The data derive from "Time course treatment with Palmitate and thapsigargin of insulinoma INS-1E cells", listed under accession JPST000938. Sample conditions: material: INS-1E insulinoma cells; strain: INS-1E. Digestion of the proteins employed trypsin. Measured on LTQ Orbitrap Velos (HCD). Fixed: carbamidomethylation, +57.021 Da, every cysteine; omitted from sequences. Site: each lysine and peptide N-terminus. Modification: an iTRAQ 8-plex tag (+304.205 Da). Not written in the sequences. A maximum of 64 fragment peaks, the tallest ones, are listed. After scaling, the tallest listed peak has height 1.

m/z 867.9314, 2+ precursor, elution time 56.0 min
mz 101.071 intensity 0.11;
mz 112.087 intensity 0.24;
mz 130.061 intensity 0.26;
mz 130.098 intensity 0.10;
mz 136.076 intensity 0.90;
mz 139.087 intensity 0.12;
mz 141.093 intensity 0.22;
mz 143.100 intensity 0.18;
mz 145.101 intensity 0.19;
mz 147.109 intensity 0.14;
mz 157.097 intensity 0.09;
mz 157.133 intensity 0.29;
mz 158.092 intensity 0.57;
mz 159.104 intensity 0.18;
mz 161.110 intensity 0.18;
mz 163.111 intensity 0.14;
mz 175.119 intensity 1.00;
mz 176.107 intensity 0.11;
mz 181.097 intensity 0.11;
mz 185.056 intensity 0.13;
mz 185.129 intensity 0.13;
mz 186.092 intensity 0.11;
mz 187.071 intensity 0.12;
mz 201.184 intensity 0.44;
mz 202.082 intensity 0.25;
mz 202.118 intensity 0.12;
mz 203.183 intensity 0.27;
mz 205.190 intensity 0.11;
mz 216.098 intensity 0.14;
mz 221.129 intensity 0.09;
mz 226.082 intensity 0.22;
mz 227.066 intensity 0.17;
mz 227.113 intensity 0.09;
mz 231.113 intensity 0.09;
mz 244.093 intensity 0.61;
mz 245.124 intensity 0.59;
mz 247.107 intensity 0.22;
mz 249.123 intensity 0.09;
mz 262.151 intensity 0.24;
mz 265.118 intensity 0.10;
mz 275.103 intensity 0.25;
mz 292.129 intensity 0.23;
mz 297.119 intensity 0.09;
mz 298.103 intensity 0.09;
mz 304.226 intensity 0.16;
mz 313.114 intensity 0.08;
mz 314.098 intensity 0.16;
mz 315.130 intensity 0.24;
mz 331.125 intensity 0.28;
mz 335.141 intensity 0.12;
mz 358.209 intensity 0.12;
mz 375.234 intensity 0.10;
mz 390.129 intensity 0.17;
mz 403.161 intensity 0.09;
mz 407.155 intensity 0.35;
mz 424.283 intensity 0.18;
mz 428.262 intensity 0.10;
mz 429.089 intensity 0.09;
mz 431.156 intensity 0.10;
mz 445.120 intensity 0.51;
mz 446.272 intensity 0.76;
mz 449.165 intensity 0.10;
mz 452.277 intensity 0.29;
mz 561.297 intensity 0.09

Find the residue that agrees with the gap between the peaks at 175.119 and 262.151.
Delta = 87.032; match: serine (S) (residue mass 87.032).

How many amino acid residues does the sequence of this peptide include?
It contains 12 residues.

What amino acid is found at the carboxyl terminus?
Arginine [R].

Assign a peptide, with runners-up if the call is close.
FTSNEYQDALSR, 0.99

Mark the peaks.
175.12 (y(1)+), 262.15 (y(2)+), 375.23 (y(3)+), 446.27 (y(4)+), 561.30 (y(5)+), 452.28 (b(1)+), 158.09 (y(1)-NH3+), 245.12 (y(2)-NH3+), 358.21 (y(3)-NH3+), 428.26 (y(4)-H2O+), 424.28 (a(1)+), 313.11 (int. SNE-H2O), 315.13 (int. QDA), 331.13 (int. SNE), 407.16 (int. NEY), 101.07 (immonium Q), 112.09 (immonium R-NH3), 136.08 (immonium Y)

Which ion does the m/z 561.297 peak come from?
What appears at m/z 561.297 is y(5)+, namely the last 5 residues (DALSR), charge 1+.